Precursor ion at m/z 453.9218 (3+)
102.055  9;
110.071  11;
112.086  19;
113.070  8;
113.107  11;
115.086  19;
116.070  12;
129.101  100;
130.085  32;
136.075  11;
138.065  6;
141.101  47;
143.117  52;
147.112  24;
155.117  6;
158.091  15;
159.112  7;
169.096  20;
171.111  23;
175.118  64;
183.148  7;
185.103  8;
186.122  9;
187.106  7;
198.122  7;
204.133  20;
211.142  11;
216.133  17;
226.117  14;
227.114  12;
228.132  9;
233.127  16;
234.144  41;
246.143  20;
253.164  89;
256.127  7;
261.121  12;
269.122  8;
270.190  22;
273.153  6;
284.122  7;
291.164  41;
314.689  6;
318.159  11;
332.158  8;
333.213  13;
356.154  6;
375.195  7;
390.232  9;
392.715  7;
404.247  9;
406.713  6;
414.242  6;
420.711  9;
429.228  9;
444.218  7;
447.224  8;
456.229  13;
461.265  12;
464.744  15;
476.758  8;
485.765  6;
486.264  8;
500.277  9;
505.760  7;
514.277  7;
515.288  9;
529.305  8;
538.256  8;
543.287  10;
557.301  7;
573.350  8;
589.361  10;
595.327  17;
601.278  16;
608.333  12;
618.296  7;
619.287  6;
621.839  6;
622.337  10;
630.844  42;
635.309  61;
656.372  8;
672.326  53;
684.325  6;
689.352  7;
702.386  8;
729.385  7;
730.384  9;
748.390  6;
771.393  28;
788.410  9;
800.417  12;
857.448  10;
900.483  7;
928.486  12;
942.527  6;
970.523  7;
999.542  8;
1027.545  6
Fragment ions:
102.055: imm E
112.086: imm R-NH3
129.101: y1-H2O
130.085: y1-NH3
143.117: a2
147.112: y1
171.111: b2
216.133: y2-H2O
234.144: y2
333.213: y3
404.247: y4
414.242: b4
444.218: ASRE internal
486.264: SREL internal
505.760: b9-NH3(2+)
514.277: b9(2+)
515.288: a5
543.287: b5
589.361: y5
595.327: y10(2+)
621.839: y11-H2O(2+)
622.337: y11-NH3(2+)
630.844: y11(2+)
656.372: b6
771.393: b7
1027.545: b9
Sequence: VASRELDK(cam)AVSK (70%)

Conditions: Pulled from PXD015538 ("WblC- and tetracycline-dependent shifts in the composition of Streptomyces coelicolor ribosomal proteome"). In terms of species, the sample is from Streptomyces coelicolor A3(2). Recorded for this sample: strain: A3(2); material: 70S ribosome fraction; genotype: wblC deletion mutant; treatment: tetracycline; dose: 0.25 µg/ml; time: 2 h. Cleavage enzyme: trypsin. Peptides were fragmented with HCD and the spectra were recorded on Q Exactive.